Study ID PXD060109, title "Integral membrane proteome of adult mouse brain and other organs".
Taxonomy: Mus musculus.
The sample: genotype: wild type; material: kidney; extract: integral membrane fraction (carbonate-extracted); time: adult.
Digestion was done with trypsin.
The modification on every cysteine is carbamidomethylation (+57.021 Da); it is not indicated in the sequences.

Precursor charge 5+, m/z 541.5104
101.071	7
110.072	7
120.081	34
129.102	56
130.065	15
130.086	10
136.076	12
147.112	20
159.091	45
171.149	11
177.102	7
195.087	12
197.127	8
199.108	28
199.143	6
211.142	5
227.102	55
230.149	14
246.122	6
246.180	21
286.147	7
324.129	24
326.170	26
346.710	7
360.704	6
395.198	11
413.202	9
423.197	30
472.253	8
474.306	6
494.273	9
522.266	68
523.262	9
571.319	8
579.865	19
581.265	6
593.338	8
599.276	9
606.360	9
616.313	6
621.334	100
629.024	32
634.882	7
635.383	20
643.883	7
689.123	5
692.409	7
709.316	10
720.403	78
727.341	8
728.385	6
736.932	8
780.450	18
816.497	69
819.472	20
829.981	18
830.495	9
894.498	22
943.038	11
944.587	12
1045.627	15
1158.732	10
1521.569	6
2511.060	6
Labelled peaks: 147.11 [y1 +K], 246.18 [y2 +V], 606.36 [y5 +NFV], 816.50 [y7 +PL], 944.59 [y8 +K], 1158.73 [y10 +LT], 579.87 [y10++], 736.93 [y12++ +WQ], 780.45 [y13++ +S], 829.98 [y14++ +V], 894.50 [y15++ +E], 943.04 [y16++ +P], 629.02 [y16+++], 195.09 [b2 +GH], 324.13 [b3 +E], 423.20 [b4 +V], 522.27 [b5 +V], 621.33 [b6 +V], 720.40 [b7 +V], 360.70 [b7++], 819.47 [b8 +V], 129.10 [y1-H2O], 130.09 [y1-NH3], 474.31 [y4-H2O], 634.88 [y11-H2O++], 635.38 [y11-NH3++], 494.27 [a5], 593.34 [a6], 692.41 [a7], 171.15 [int. VV-CO], 197.13 [int. VP], 199.11 [int. PE-CO], 199.14 [int. VV], 211.14 [int. PL], 227.10 [int. PE], 230.15 [int. TK], 326.17 [int. VPE], 413.20 [int. PEVS], 472.25 [int. PLNF], 571.32 [int. PLNFV], 727.34 [int. PEVSWQ], 101.07 [imm(Q)], 110.07 [imm(H)], 120.08 [imm(F)], 159.09 [imm(W)]
Call: GHEVVVVVPEVSWQLTKPLNFVVK
Certainty: 0.99
Next best: none
Calculated monoisotopic mass: 2702.5160 Da
Matched intensity: 86%
From protein: UDP-glucuronosyltransferase 1A7 (Ugt1a7, Q6ZQM8)
Protein positions: 52-75
Organism: Mus musculus
Measured neutral mass: 2702.516 Da
Residues the ladder does not order: G1-H2, W13-Q14, L15-T16, P18-L19, N20-V22